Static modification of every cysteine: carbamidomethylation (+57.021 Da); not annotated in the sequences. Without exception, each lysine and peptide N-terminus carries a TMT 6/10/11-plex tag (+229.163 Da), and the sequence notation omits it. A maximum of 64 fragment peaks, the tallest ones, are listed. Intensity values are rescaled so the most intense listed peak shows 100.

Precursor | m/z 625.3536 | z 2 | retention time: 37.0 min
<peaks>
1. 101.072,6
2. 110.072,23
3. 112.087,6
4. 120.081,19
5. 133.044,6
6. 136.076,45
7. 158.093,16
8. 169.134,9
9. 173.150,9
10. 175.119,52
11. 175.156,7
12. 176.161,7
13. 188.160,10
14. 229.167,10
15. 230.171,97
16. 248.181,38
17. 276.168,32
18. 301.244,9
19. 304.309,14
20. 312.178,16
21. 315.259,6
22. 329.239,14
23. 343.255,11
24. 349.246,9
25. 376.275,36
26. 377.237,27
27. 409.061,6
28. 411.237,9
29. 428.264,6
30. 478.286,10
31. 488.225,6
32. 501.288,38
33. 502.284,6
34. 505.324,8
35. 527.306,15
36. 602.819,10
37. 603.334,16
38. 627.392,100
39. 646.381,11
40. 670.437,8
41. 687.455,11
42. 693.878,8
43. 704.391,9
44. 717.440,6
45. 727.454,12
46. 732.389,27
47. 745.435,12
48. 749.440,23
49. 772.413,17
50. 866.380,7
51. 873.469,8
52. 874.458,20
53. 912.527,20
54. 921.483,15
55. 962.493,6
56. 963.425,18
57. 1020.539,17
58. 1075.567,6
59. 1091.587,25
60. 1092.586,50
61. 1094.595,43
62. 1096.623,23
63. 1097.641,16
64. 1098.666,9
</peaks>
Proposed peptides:
1. FTPAVCGLR (secure)
Modifications: only the fixed ones | Elemental formula: C53[13C]4H93N14[15N]O14S | Monoisotopic mass: 1248.6852 Da | Mass error: +6.0 ppm | Bonds covered: 6 of 8 | Protein match: Latent-transforming growth factor beta-binding protein 4 (Ltbp4, A0A0G2K588) | Taxon: Rattus norvegicus
Annotation:
<peaks>
1. 101.072,6 none
2. 110.072,23 none
3. 112.087,6 Imm-R-NH3
4. 120.081,19 Imm-F
5. 133.044,6 Imm-C(cam)
6. 136.076,45 none
7. 158.093,16 y1-NH3+
8. 169.134,9 none
9. 173.150,9 none
10. 175.119,52 y1+
11. 175.156,7 none
12. 176.161,7 none
13. 188.160,10 none
14. 229.167,10 none
15. 230.171,97 tag ion
16. 248.181,38 none
17. 276.168,32 none
18. 301.244,9 none
19. 304.309,14 none
20. 312.178,16 none
21. 315.259,6 none
22. 329.239,14 none
23. 343.255,11 none
24. 349.246,9 a1+
25. 376.275,36 none
26. 377.237,27 b1+
27. 409.061,6 none
28. 411.237,9 none
29. 428.264,6 none
30. 478.286,10 b2+
31. 488.225,6 y4-NH3+
32. 501.288,38 none
33. 502.284,6 none
34. 505.324,8 none
35. 527.306,15 none
36. 602.819,10 none
37. 603.334,16 none
38. 627.392,100 none
39. 646.381,11 b4+
40. 670.437,8 none
41. 687.455,11 none
42. 693.878,8 none
43. 704.391,9 none
44. 717.440,6 none
45. 727.454,12 none
46. 732.389,27 none
47. 745.435,12 b5+
48. 749.440,23 none
49. 772.413,17 y7+
50. 866.380,7 none
51. 873.469,8 y8+
52. 874.458,20 none
53. 912.527,20 none
54. 921.483,15 none
55. 962.493,6 b7+
56. 963.425,18 none
57. 1020.539,17 none
58. 1075.567,6 b8+
59. 1091.587,25 none
60. 1092.586,50 none
61. 1094.595,43 none
62. 1096.623,23 none
63. 1097.641,16 none
64. 1098.666,9 none
</peaks>

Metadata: Species of origin: Rattus norvegicus. Digestion enzyme: trypsin. Fragmentation was carried out by HCD, with Q Exactive HF as the instrument.